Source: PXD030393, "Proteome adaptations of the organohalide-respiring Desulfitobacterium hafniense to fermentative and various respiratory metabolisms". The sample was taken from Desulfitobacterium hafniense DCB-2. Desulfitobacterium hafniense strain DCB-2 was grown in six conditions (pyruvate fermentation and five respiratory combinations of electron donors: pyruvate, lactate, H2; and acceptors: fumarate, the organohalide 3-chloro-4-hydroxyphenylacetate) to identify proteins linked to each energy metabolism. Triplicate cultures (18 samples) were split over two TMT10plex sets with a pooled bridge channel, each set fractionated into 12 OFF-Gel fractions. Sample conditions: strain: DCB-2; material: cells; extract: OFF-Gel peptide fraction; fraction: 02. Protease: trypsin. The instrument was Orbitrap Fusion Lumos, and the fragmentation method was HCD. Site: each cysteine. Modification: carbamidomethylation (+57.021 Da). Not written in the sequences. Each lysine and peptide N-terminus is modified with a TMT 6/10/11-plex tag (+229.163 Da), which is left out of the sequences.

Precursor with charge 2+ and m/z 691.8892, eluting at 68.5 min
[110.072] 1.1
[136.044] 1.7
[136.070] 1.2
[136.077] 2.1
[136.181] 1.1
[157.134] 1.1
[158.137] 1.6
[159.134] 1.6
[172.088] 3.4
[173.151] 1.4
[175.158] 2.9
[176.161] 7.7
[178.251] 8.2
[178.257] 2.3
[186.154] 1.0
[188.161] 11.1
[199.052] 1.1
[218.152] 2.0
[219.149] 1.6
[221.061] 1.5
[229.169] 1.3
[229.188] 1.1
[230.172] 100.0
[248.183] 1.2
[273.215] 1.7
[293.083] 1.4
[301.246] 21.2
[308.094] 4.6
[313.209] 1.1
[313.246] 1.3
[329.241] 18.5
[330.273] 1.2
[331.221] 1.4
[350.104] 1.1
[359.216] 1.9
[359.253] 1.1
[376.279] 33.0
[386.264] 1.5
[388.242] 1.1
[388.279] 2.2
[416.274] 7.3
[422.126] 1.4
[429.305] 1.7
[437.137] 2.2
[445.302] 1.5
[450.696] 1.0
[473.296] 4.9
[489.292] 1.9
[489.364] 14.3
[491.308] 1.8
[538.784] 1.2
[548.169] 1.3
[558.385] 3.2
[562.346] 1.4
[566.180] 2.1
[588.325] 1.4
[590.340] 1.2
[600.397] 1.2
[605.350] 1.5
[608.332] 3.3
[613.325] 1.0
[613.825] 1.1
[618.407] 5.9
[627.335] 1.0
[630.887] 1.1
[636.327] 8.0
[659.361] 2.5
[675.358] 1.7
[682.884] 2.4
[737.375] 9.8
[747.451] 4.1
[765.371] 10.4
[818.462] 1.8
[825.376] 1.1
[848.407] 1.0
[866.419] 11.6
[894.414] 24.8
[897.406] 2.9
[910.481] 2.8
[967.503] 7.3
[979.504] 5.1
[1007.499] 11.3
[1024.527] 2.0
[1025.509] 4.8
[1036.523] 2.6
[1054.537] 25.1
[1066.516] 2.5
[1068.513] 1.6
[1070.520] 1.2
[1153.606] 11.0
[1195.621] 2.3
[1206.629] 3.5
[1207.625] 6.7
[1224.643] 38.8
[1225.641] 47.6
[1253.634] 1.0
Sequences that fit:
1. VSGM(+31.99)EELK, probable
Modified residues: dioxidation on M4; Chemical formula: C53[13C]8H105N11[15N]2O20S; Calculated mass: 1381.7529 Da; Error: +7.9 ppm; Share of listed intensity explained: 60%; Backbone bonds with an ion: 7 of 7; Protein: Trigger factor domain protein (Dhaf_0732, B8FW10); Organism: Desulfitobacterium hafniense; Neutral mass: 1381.764 Da; Stretches of unproven order: none
Ion assignments: 376.28 y1+, 489.36 y2+, 618.41 y3+, 747.45 y4+, 910.48 y5+, 967.50 y6+, 1054.54 y7+, 329.24 b1+, 416.27 b2+, 473.30 b3+, 636.33 b4+, 765.37 b5+, 894.41 b6+, 1007.50 b7+, 359.25 y1-NH3+, 600.40 y3-H2O+, 1036.52 y7-H2O+, 301.25 a1+, 388.28 a2+, 445.30 a3+, 608.33 a4+, 737.38 a5+, 866.42 a6+, 979.50 a7+, 682.88 prec-H2O++, 308.09 int SGM(+31.99), 350.10 int GM(+31.99)E, 422.13 int M(+31.99)EE, 437.14 int SGM(+31.99)E, 230.17 whole tag